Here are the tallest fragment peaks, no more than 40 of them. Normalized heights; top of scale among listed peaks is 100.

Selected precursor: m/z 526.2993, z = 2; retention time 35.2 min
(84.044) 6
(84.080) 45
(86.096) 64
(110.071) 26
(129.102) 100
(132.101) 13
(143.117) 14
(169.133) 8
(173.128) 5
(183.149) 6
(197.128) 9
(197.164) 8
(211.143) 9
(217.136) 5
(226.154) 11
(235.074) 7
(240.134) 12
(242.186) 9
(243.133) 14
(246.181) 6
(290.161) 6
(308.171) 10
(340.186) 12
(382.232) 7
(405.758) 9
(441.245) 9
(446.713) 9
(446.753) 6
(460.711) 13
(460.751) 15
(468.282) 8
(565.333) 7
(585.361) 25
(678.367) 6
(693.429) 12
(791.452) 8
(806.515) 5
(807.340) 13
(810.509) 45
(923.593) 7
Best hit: GLHKQNLEI, 99%
Modifications: none; Molecular formula: C46H78N14O14; Calculated monoisotopic mass: 1050.5822 Da; Bond coverage: 5 of 8; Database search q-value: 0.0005
Fragment matches: imm(E-H2O) = 84.044, imm(K-NH3) = 84.080, imm(L/I) = 86.096, imm(H) = 110.071, y1 = 132.101, a2 = 143.117, y2-H2O = 243.133, b3-H2O = 290.161, b3 = 308.171, y7++ = 441.245, b8++ = 460.751, b6 = 678.367, b7 = 791.452
Likely interfering peptide: KLPKPLEKV [z=2] - b2 = 242.186, y2 = 246.181, y5 = 585.361, b7 = 806.515, y7 = 810.509, y8 = 923.593

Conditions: Organism: Homo sapiens. Sample conditions: run type: fraction series; strain: SK-N-MC expressing HLA-A*02:01; material: cells; health: Ewing sarcoma; treatment: interferon gamma; dose: 100 IU/mL; time: 24 h; extract: HLA class I peptides (bb7.2 immunoprecipitation); fraction: 6. The samples were not digested with a protease. MS instrument: Orbitrap Fusion | fragmentation: HCD.